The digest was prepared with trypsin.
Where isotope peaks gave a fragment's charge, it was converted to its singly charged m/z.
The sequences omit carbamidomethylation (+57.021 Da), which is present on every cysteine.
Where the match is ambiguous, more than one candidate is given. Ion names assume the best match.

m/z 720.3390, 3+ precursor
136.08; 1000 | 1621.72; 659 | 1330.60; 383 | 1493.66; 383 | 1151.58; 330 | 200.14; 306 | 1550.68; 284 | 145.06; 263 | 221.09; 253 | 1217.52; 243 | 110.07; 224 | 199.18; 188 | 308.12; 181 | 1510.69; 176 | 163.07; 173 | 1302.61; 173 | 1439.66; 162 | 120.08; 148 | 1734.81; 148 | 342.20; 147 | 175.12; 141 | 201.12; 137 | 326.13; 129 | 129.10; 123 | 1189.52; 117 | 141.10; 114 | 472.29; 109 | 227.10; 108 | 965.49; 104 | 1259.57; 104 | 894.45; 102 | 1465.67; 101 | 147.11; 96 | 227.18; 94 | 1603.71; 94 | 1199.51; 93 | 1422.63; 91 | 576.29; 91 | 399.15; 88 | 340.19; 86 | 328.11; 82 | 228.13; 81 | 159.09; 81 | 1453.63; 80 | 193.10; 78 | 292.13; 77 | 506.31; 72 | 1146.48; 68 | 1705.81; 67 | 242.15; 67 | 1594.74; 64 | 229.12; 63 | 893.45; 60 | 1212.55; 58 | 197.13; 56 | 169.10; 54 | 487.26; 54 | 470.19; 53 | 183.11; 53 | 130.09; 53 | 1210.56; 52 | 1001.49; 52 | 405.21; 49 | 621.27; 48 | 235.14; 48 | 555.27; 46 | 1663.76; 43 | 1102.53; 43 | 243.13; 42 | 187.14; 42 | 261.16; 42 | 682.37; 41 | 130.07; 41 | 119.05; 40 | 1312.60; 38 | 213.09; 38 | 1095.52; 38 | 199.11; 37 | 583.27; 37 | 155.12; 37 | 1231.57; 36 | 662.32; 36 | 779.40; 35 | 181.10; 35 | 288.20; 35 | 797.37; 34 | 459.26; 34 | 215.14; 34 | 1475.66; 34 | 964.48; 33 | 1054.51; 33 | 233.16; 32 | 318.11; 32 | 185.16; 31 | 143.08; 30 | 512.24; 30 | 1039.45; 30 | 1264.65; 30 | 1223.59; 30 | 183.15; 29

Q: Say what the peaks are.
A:
* 163.07 = y2 +GS
* 326.13 = y3 +Y
* 169.10 = b2 +AP
* 399.15 = b4 +DD
* 470.19 = b5 +A
* 583.27 = b6 +L
* 1217.52 = b12
* 1330.60 = b13 +L
* 1493.66 = b14 +Y
* 1621.72 = b15 +Q
* 1734.81 = b16 +L
* 145.06 = y2-H2O
* 308.12 = y3-H2O
* 1199.51 = b12-H2O
* 1312.60 = b13-H2O
* 1475.66 = b14-H2O
* 1603.71 = b15-H2O
* 141.10 = a2
* 1189.52 = a12
* 1302.61 = a13
* 1465.67 = a14
* 193.10 = int YG-CO
* 213.09 = int PD
* 221.09 = int YG
* 242.15 = int QL
* 292.13 = int YQ
* 328.11 = int PDD
* 405.21 = int LYQ
* 110.07 = immonium H
* 136.08 = immonium Y

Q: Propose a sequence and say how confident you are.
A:
* APDDALADHSSHLYQLVYGS (0.99)

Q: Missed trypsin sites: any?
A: Zero.

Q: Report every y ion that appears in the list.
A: y2 and y3.

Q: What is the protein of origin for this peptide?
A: Uncharacterized protein LOC118264894 isoform X1 (LOC118264894, A0A9R0CYD1, Spodoptera frugiperda), residues 1574 to 1593; it is shared, with other genes numbering 1.